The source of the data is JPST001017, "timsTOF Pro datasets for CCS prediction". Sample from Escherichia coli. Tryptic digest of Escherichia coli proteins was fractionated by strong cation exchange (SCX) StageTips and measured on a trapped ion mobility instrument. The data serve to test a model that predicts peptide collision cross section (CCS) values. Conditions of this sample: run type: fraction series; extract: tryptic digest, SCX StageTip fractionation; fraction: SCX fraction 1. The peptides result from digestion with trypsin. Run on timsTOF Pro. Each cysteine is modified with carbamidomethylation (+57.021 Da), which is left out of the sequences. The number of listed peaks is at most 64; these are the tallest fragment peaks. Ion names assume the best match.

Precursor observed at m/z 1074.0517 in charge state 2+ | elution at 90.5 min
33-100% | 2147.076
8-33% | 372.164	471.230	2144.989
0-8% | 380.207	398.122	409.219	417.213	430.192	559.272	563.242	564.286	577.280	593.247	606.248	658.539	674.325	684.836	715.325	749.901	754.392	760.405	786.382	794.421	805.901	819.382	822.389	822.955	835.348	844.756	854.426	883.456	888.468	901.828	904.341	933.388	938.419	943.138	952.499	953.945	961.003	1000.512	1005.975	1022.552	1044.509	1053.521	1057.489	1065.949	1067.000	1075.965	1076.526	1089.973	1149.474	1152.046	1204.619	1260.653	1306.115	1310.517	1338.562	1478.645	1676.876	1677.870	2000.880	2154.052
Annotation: 1260.653 -> y12; 1676.876 -> y16; 888.468 -> y17(2+); 952.499 -> y18(2+); 372.164 -> b3; 471.230 -> b4; 786.382 -> b7; 1000.512 -> b9; 2147.076 -> precursor
Best candidate: GWQVPAFTLGGEATDIVVMR (probable)
Molecular formula: C97H151N25O28S; Monoisotopic mass: 2146.0881 Da; Explained intensity: 48%; Bond coverage: 6 of 19; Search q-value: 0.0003; Precursor neutral mass: 2146.089 Da